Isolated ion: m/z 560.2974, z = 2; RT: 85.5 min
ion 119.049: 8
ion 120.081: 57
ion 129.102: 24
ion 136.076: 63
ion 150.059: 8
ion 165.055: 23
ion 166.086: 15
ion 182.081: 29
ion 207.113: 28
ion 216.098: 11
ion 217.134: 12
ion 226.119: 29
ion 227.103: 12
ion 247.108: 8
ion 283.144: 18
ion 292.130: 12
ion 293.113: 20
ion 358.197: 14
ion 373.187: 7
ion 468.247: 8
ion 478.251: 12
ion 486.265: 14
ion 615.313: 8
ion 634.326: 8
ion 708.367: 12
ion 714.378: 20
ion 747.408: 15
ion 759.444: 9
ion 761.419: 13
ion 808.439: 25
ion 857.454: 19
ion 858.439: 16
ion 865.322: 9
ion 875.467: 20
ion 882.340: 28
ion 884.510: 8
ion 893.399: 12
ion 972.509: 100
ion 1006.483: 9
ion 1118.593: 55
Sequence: FPQIEINKM (confident)
PTMs: none
Elemental formula: C51H82N12O14S
Calculated mass: 1118.5794 Da
Explained intensity: 37%
Bond coverage: 6 of 8
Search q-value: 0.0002
Protein match: DnaJ homolog subfamily C member 11 (DNAJC11, Q9NVH1)
Precursor neutral mass: 1118.580 Da
Fragment assignments: [(150.059, "y1"), (634.326, "y5"), (747.408, "y6"), (875.467, "y7"), (972.509, "y8"), (373.187, "b3"), (486.265, "b4"), (615.313, "b5"), (857.454, "y7-18"), (858.439, "y7-17"), (478.251, "y8-17(2+)"), (217.134, "a2"), (468.247, "int PQIE"), (120.081, "Imm-F")]

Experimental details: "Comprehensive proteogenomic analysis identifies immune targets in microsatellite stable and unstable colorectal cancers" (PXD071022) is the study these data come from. Organism: Homo sapiens. Sample conditions: material: primary tumor tissue (large intestine); clinical group: colorectal adenocarcinoma; extract: HLA class I peptides (W6/32 immunoprecipitation). Take into account that no protease digestion was applied to these peptides. Acquired on Orbitrap Ascend.